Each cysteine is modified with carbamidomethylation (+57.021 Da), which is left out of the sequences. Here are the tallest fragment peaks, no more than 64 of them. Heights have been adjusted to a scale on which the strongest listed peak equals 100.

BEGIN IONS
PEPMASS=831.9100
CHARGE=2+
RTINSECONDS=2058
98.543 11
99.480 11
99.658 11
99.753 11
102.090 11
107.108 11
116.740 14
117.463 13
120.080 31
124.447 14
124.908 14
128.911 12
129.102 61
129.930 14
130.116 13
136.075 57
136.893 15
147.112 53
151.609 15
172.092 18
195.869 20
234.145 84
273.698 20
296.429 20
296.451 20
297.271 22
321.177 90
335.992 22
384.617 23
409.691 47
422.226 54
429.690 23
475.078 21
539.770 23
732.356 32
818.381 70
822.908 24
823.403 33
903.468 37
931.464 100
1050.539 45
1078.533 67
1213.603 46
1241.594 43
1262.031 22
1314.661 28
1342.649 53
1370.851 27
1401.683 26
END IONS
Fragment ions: imm(F) (120.080); y1-H2O+ (129.102); imm(Y) (136.075); y1+ (147.112); y2+ (234.145); y3+ (321.177); b6++ (409.691); y4+ (422.226); b8++ (539.770); y6+ (732.356); b6+ (818.381); precursor-H2O++ (822.908); precursor-NH3++ (823.403); a7+ (903.468); b7+ (931.464); a8+ (1050.539); b8+ (1078.533); a9+ (1213.603); b9+ (1241.594); b10+ (1342.649)
Leading candidate: [+26.0157]-ETNRYQIFYTSSK
Conf.: 30%
Could also be: n/a

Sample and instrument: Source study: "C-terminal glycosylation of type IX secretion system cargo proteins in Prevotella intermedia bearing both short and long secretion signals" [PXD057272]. The sample was obtained from Prevotella intermedia ATCC 25611 = DSM 20706. The study characterises C-terminal glycosylation and signal cleavage of type IX secretion system cargo proteins in Prevotella intermedia, which carry short or long C-terminal signal domains. Membrane and outer membrane vesicle fractions were partially deglycosylated, separated by SDS-PAGE into gel segments and analysed by LC-MS/MS; culture fluid proteins below 10 kDa were analysed to locate cleavage sites. Conditions of this sample: strain: ATCC 25611; medium: brain-heart infusion and tryptic soy broth with hemin, vitamin K and cysteine; time: 24 h growth. The proteins underwent trypsin digestion. Acquired on Orbitrap Fusion Lumos.